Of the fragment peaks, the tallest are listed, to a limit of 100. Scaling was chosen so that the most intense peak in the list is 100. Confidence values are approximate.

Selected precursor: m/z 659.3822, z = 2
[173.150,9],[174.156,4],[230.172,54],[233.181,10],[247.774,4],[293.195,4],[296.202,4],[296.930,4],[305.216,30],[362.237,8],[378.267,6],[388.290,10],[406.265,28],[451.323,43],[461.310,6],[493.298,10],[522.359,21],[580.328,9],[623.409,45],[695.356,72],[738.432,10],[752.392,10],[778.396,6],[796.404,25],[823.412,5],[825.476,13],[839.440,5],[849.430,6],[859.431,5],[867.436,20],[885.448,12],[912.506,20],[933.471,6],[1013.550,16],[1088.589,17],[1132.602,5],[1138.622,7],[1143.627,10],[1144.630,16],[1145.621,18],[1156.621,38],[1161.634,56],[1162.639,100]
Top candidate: (tmtpro)-TSSDTAK(tmtpro)
Certainty: 99%
Formula: C43[13C]14H98N10[15N]4O20
Mass error: +5.0 ppm
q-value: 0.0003
From protein: Ryanodine receptor 2 (Ryr2, E9Q401)
Measured neutral mass: 1316.750 Da
Fragment matches: whole tag (305.216) | a(1) (378.267) | b(1) (406.265) | y(1) (451.323) | b(2) (493.298) | y(2) (522.359) | b(3) (580.328) | y(3) (623.409) | b(4) (695.356) | y(4) (738.432) | b(5)-H2O (778.396) | b(5) (796.404) | y(5) (825.476) | b(6)-H2O (849.430) | b(6) (867.436) | y(6) (912.506)

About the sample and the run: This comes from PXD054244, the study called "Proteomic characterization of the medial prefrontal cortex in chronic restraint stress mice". Biological source: Mus musculus. Sample conditions: material: medial prefrontal cortex. enzyme=trypsin. Data were collected on Orbitrap Fusion Lumos.